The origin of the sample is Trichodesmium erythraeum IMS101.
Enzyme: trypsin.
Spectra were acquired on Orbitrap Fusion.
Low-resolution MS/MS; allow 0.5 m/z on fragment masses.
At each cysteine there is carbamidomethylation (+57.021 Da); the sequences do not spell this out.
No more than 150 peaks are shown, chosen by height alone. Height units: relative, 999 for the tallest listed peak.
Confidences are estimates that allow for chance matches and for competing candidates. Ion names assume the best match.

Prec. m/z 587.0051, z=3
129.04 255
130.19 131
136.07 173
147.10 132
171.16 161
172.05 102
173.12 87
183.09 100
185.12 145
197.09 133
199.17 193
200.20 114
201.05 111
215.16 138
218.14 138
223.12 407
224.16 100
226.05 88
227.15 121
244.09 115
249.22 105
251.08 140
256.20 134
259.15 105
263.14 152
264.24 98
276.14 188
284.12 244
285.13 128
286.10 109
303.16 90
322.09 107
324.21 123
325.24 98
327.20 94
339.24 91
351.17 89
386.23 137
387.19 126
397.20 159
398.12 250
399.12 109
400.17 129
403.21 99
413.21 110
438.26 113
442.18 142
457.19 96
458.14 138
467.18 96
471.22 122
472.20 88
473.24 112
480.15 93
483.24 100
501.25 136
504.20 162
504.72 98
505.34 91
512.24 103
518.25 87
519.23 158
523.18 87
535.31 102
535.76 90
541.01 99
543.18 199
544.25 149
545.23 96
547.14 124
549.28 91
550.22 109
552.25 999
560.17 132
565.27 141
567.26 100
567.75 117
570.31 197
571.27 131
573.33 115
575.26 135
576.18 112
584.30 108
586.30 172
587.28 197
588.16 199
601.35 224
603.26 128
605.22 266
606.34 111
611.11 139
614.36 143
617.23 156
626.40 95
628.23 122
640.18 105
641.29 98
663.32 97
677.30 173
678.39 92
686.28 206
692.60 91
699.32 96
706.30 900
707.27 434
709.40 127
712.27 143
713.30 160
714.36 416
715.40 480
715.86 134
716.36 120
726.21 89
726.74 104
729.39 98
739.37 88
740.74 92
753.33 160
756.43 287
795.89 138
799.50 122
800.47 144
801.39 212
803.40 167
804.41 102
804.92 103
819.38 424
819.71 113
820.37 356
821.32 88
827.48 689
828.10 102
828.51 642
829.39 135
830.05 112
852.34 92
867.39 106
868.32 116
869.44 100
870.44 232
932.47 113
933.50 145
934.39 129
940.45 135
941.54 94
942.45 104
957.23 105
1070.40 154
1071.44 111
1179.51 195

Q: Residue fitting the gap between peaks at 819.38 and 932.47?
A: Peak-to-peak difference 113.09; matches leucine or isoleucine (L/I), residue mass 113.08.

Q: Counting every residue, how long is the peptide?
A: Residues: 15.

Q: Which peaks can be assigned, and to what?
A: 129.04 [y1-H2O], 147.10 [y1], 226.05 [b2-H2O], 244.09 [b2], 276.14 [y2], 504.20 [b4], 518.25 [y4], 584.30 [b5-NH3], 601.35 [b5], 605.22 [y5], 606.34 [y5 isotope], 706.30 [y6], 707.27 [y6 isotope], 714.36 [b6], 819.38 [y7], 827.48 [b7], 932.47 [y8]

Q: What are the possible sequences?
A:
  KDFLPLIIITSNQEK	99%

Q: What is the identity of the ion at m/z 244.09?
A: m/z 244.09 = b2; the first 2 residues (KD), charge 1+.

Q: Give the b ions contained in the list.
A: b2, b4, b5, b6 and b7.

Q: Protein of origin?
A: ATPase associated with various cellular activities, AAA_5 (Tery_1430, Q115U8), residues 210 to 224.

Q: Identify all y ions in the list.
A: y1, y2, y4, y5, y6, y7 and y8.